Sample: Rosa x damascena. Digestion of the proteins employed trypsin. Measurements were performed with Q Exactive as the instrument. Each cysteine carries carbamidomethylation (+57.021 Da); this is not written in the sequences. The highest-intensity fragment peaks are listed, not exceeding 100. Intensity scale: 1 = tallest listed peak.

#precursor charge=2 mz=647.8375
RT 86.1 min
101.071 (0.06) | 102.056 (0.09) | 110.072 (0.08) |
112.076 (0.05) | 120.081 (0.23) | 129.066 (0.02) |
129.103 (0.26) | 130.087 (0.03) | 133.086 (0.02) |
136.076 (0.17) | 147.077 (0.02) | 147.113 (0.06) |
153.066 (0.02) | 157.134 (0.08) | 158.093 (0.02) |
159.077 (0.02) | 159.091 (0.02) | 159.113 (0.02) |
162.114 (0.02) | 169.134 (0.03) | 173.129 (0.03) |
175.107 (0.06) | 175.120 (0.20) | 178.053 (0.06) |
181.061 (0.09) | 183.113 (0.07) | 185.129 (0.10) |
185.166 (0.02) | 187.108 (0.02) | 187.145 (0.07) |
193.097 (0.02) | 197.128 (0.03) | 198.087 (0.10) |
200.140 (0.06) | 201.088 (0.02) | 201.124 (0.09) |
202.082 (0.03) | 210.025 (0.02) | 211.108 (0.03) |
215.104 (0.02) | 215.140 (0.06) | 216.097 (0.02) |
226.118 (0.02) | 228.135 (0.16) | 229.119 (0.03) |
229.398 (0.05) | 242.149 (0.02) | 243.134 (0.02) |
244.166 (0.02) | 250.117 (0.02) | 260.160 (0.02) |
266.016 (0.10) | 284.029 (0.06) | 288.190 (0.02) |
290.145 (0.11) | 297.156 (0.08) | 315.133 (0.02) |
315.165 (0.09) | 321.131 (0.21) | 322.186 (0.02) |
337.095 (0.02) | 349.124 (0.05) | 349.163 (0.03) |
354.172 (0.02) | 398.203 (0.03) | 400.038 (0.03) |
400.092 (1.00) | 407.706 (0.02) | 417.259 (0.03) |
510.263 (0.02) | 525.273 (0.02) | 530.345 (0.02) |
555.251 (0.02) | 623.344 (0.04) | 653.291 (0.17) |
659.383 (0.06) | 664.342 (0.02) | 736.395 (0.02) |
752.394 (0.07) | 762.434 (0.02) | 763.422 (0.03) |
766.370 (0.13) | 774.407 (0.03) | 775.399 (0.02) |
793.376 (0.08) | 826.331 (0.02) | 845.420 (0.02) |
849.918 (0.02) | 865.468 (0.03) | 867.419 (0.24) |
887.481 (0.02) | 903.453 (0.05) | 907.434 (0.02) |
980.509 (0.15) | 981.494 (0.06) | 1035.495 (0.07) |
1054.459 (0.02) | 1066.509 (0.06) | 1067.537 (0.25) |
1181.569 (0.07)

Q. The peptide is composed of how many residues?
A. The peptide has 11 residues.

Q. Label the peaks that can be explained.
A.
| m/z | ion |
|---|---|
| 175.120 | y1+ +R |
| 290.145 | y2+ +D |
| 653.291 | y5+ +FTD |
| 766.370 | y6+ +I |
| 867.419 | y7+ +T |
| 980.509 | y8+ +L |
| 1067.537 | y9+ +S |
| 1181.569 | y10+ +N |
| 228.135 | b2+ +IN |
| 315.165 | b3+ +S |
| 158.093 | y1-NH3+ |
| 525.273 | y9-H2O++ |
| 211.108 | b2-NH3+ |
| 297.156 | b3-H2O+ |
| 200.140 | a2+ |
| 120.081 | Imm-F |

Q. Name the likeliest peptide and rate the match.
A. INSLTIFTDDR (0.99)

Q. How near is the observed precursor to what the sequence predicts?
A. Error +3.1 ppm vs. calculated m/z 647.8355.

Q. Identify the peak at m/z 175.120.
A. The annotation at m/z 175.120 is y1+, which stands for the last residue (R), charge 1+.